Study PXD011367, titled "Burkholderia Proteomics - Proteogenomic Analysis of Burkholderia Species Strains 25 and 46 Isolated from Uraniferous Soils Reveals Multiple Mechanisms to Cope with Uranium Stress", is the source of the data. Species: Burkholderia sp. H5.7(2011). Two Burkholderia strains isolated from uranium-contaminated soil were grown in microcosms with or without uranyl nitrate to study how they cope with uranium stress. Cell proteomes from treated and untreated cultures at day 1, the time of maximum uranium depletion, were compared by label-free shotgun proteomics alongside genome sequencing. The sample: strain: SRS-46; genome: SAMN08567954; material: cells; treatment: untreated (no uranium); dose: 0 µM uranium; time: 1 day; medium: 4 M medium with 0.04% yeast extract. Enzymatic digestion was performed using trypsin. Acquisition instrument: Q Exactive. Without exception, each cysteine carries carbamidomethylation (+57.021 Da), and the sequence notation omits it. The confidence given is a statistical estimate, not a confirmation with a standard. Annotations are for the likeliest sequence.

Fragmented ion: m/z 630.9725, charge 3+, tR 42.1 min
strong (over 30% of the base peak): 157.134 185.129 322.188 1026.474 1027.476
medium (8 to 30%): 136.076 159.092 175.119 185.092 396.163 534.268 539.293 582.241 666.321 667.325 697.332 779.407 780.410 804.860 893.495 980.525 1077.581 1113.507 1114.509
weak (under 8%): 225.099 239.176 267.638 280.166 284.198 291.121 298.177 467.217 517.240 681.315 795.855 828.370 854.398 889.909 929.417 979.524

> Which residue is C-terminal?
Residue: arginine (R).

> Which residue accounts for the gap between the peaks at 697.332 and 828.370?
That is a gap of 131.038, so it matches methionine (M) (residue mass 131.040).

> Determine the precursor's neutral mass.
1889.896 Da, which is the difference m/z − 1.00728 multiplied by 3.

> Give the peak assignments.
{"136.076": "immonium Y", "157.134": "a2", "159.092": "immonium W", "175.119": "y1", "185.092": "internal SP", "185.129": "b2", "225.099": "internal HS", "267.638": "y4^2", "284.198": "b3", "322.188": "y2", "396.163": "internal GNHS", "517.240": "y4-NH3", "534.268": "y4", "697.332": "y5", "828.370": "y6", "929.417": "y7", "1026.474": "y8", "1027.476": "y8 13C", "1113.507": "y9", "1114.509": "y9 13C"}

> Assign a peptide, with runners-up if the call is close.
LAVWGNHSPTMYPDFR - 99%

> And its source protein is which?
Malate dehydrogenase (mdh, A0A2S8IG79, Burkholderia cepacia), residues 182 to 197 (not unique: other genes encoding it, 1).

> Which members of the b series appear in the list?
b2 and b3.